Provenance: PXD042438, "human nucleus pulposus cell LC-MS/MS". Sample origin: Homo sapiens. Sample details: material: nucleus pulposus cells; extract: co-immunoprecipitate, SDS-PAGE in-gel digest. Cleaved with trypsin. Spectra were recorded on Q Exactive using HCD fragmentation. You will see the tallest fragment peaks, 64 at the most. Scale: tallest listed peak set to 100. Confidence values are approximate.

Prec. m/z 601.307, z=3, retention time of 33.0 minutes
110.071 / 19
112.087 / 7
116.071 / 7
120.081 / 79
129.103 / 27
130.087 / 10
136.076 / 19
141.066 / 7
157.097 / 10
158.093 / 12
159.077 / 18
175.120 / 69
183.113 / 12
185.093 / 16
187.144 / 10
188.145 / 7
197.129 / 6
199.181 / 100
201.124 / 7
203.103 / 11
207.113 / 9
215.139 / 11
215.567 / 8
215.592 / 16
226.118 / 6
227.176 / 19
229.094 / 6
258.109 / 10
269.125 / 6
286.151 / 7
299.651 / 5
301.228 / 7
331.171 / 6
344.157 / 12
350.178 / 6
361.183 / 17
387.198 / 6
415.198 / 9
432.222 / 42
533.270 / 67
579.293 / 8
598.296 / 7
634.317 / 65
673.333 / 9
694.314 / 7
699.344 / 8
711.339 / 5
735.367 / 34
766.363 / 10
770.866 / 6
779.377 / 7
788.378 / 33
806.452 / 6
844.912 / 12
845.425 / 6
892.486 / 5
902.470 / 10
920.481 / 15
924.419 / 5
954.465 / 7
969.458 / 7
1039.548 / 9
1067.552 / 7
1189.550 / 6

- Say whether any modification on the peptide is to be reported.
  Yes. Modification(s): carbamidomethylation on E14.

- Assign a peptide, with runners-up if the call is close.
    ILTERGYSFTTTAE[+57.0215]R, probable

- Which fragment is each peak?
  112.087: imm R-17
120.081: imm F
136.076: imm Y
158.093: y1-17
175.120: y1
185.093: int TT-18
187.144: int LT-28
197.129: int LT-18
199.181: a2
203.103: int TT
215.139: int LT
227.176: b2
258.109: int AE[+57.0215]
286.151: int ER
344.157: y2-17
361.183: y2
387.198: int TER
415.198: y3-17
432.222: y3
533.270: y4
634.317: y5
673.333: y11^2
735.367: y6
779.377: y13-18^2
788.378: y13^2
844.912: y14^2
892.486: a8
902.470: b8-18
920.481: b8
969.458: y8
1067.552: b9
1189.550: y10

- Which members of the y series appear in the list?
  y1, y2, y3, y4, y5, y6, y8, y10, y11, y13 and y14.